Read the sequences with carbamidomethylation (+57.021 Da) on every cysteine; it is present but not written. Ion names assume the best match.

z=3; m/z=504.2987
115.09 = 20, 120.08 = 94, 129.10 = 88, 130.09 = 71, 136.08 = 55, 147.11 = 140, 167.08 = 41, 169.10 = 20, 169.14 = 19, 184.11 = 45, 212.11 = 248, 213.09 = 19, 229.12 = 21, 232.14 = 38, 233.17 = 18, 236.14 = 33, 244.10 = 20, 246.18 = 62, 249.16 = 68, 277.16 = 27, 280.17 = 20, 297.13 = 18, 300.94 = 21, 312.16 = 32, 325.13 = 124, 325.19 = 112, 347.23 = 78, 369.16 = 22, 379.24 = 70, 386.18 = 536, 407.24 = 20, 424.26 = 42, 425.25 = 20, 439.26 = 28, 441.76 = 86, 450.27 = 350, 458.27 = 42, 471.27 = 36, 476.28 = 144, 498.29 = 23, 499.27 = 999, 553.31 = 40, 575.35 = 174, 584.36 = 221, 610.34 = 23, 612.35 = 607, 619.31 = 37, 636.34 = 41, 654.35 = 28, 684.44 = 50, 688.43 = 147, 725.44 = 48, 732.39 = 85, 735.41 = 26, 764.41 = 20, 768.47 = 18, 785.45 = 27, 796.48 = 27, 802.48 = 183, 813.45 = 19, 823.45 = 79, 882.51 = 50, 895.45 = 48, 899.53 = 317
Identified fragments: 147.11 y1, 246.18 y2, 347.23 y3, 476.28 y4, 575.35 y5, 688.43 y6, 802.48 y7, 899.53 y8, 450.27 y8^2+, 386.18 b3, 499.27 b4, 612.35 b5, 823.45 b7, 129.10 y1-H2O, 130.09 y1-NH3, 458.27 y4-H2O, 785.45 y7-NH3, 882.51 y8-NH3, 441.76 y8-NH3^2+, 369.16 b3-NH3, 471.27 a4, 584.36 a5, 498.29 prec-H2O^3+, 184.11 internal PN-CO, 212.11 internal PN, 229.12 internal DL, 325.19 internal IPN, 424.26 internal PNLV, 439.26 internal DLIP, 553.31 internal PNLVE, 654.35 internal PNLVET
Peptide: RNDLIPNLVETVK (0.99)
Modifications: none; Elemental formula: C66H115N19O21; Theoretical neutral mass: 1509.8515 Da; Matched intensity: 80%; Bond coverage: 10 of 12; Measured neutral mass: 1509.874 Da; Order not fixed by the main ion series: R1-D3

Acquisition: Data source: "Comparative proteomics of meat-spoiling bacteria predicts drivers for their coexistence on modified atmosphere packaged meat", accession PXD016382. Sample conditions: material: bacterial cells; medium: meat simulation medium; time: exponential growth phase. Digestion enzyme: trypsin. Instrument used: Q Exactive HF-X. Fragmentation used: HCD.